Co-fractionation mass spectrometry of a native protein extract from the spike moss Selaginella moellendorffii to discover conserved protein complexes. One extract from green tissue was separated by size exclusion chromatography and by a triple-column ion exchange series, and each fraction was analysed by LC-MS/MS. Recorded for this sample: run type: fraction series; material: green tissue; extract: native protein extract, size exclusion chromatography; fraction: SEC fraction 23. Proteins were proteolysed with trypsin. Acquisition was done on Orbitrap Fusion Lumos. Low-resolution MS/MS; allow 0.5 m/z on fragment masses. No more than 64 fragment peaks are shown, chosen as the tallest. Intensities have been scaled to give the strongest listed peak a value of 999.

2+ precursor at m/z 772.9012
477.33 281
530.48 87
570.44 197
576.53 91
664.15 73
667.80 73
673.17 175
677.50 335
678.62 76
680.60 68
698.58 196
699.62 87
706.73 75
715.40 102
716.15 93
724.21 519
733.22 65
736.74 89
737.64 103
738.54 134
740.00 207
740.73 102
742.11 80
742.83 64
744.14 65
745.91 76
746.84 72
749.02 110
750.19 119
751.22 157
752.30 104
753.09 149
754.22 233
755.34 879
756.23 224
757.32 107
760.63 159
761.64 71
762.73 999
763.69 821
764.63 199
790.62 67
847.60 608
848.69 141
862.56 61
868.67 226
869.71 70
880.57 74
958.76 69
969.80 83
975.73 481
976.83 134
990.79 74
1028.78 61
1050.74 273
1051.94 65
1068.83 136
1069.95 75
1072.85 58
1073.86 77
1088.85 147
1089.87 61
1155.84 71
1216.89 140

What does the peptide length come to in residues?
14 residues in total.

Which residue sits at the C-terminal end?
That is lysine (K).

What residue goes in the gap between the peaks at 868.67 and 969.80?
The gap amounts to 101.13; the matching residue is threonine (T) at residue mass 101.05.

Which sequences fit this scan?
AEQQLQGLTVSNEK
Confidence in the match: 0.99

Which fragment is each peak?
| m/z | ion |
|---|---|
| 477.33 | y4 |
| 570.44 | b5 |
| 576.53 | y5 |
| 673.17 | y12(2+) |
| 677.50 | y6 |
| 678.62 | y6 isotope |
| 680.60 | b6-H2O |
| 698.58 | b6 |
| 699.62 | b6 isotope |
| 737.64 | y13(2+) or b7-H2O |
| 738.54 | b7-NH3 |
| 790.62 | y7 |
| 847.60 | y8 |
| 848.69 | y8 isotope |
| 868.67 | b8 |
| 869.71 | b8 isotope |
| 958.76 | y9-NH3 |
| 969.80 | b9 |
| 975.73 | y9 |
| 976.83 | y9 isotope |
| 1050.74 | b10-H2O |
| 1068.83 | b10 |
| 1069.95 | b10 isotope |
| 1088.85 | y10 |
| 1089.87 | y10 isotope |
| 1155.84 | b11 |
| 1216.89 | y11 |

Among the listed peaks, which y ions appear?
y4, y5, y6, y7, y8, y9, y10, y11 and y12.